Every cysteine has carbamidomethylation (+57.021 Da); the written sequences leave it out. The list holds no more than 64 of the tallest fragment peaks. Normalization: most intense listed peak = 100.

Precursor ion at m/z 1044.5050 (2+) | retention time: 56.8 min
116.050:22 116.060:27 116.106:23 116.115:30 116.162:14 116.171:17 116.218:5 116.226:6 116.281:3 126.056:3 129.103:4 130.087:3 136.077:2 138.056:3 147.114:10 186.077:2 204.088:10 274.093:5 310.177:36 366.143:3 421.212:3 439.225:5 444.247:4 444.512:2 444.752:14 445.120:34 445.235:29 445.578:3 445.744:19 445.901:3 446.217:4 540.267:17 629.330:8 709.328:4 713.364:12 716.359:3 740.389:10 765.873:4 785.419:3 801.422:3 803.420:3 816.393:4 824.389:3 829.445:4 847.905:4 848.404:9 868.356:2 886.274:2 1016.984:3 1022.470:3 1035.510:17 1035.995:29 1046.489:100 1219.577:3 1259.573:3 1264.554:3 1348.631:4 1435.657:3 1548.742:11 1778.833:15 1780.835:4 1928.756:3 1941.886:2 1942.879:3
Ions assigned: y1 +K 147.114; y2 +Y 310.177; y3 +E 439.225; y4 +T 540.267; y6 +SI 740.389; y11 1259.573; b5 629.330; b6 +S 716.359; b7 +L 829.445; b11 1219.577; b12 +E 1348.631; b13 +S 1435.657; b14 +I 1548.742; b16 +TE 1778.833; b17 +Y 1941.886; y1-H2O 129.103; y1-NH3 130.087; y3-H2O 421.212; b13-H2O++ 709.328; b14-H2O++ 765.873; b15-H2O++ 816.393; parent-H2O++ 1035.510; parent-NH3++ 1035.995; imm Y 136.077; b17 isotope 1942.879
Interpretation: RETIESLSSSEESITEYK - 99%
Precursor mass error: +2.3 ppm; Explained intensity: 32%; Bonds covered: 10 of 17; Species: Homo sapiens; Termini: one end was not made by the enzyme

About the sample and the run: Sample from Homo sapiens. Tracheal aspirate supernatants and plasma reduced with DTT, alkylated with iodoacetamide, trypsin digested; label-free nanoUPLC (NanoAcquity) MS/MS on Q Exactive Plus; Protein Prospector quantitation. Conditions of this sample: material: tracheal aspirate; clinical group: intubated premature infant with lung injury. Digestion was done with trypsin. Fragmentation by HCD.